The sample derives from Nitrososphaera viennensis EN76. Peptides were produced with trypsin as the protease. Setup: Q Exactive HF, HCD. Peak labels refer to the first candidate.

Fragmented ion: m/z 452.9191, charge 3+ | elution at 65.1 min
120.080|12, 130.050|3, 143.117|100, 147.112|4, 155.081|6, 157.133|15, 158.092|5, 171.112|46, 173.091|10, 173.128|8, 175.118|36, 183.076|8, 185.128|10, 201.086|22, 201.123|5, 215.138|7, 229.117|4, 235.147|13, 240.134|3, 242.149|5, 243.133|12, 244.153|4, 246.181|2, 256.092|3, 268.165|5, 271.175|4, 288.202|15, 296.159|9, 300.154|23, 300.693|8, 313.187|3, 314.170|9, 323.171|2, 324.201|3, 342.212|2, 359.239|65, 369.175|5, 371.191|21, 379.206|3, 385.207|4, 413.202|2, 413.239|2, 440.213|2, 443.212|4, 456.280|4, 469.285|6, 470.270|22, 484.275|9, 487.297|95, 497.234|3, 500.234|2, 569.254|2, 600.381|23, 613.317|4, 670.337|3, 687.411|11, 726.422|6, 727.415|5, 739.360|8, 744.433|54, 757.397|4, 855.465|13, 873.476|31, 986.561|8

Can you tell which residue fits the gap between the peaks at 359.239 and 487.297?
Measured gap 128.058 versus residue mass 128.059: a match to glutamine (Q).

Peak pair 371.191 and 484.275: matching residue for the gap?
gap=113.084; residue=leucine or isoleucine (L/I); residue mass=113.084

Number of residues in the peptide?
Peptide length = 13 residues.

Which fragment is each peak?
y1+ +R 175.118, y2+ +I 288.202, y3+ +A 359.239, y4+ +Q 487.297, y4++ 244.153, y5+ +L 600.381, y5++ 300.693, y6+ +S 687.411, y7+ +G 744.433, y8+ +E 873.476, y9+ +L 986.561, b2+ +AV 171.112, b3+ +E 300.154, b4+ +A 371.191, b5+ +L 484.275, b6+ +E 613.317, b7+ +G 670.337, y1-NH3+ 158.092, y2-NH3+ 271.175, y3-NH3+ 342.212, y4-H2O+ 469.285, y4-NH3+ 470.270, y7-H2O+ 726.422, y8-H2O+ 855.465, b8-H2O+ 739.360, a2+ 143.117, a5+ 456.280, internal AL-CO 157.133, internal EA-CO 173.091, internal SL-CO 173.128, internal EA-H2O 183.076, internal AL 185.128, internal EA 201.086, internal SL 201.123, internal LE-CO 215.138, internal VE 229.117, internal LQ 242.149, internal LE 243.133, internal EAL-H2O 296.159, internal LQA 313.187, internal EAL 314.170, internal VEAL 413.239, internal EALE 443.212

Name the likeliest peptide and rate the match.
AVEALEGSLQAIR (0.99)

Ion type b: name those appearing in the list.
b2, b3, b4, b5, b6 and b7.